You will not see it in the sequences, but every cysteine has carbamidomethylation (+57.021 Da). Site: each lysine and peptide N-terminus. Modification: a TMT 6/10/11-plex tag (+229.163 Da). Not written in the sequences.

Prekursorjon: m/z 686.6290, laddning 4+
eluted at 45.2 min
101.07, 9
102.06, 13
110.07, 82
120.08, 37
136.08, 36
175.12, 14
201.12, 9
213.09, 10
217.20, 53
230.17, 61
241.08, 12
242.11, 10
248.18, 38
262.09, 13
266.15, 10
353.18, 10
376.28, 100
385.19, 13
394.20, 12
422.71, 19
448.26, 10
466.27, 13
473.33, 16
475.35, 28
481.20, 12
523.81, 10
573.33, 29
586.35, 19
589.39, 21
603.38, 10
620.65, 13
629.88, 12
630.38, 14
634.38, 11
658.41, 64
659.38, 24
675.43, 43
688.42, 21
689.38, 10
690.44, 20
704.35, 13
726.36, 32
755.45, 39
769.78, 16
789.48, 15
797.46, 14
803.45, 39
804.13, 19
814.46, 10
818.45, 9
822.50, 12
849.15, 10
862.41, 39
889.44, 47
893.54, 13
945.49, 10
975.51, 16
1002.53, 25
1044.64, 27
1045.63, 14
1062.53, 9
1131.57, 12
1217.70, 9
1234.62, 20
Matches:
1. GDGGSTTGLSATPPASLPGSLTNVK	90%
Modifications: only the fixed ones; Monoisotopic mass: 2742.4805 Da; Explained intensity: 32%; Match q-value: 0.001; Organism: Rattus norvegicus; Observed mass: 2742.487 Da
Fragment matches: {"cleaved tag": 230.17, "internal-PGS": 242.11, "internal-PPA": 266.15, "internal-PPAS": 353.18, "y1": 376.28, "internal-PPASL": 466.27, "y2": 475.35, "y3": 589.39, "y4": 690.44, "b6": 704.35, "y13++": 755.45, "y14-NH3++": 797.46, "b8": 862.41, "b9": 975.51, "y8": 1044.64, "b10": 1062.53, "b12": 1234.62}

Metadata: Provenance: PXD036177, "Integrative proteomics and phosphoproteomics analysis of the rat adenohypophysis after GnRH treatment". Species sampled: Rattus norvegicus. Conditions of this sample: material: adenohypophysis; multiplexed conditions: negative control and GnRH (gonadorelin) treated. Proteins were digested with trypsin. Acquisition details: instrument Q Exactive HF, fragmentation HCD.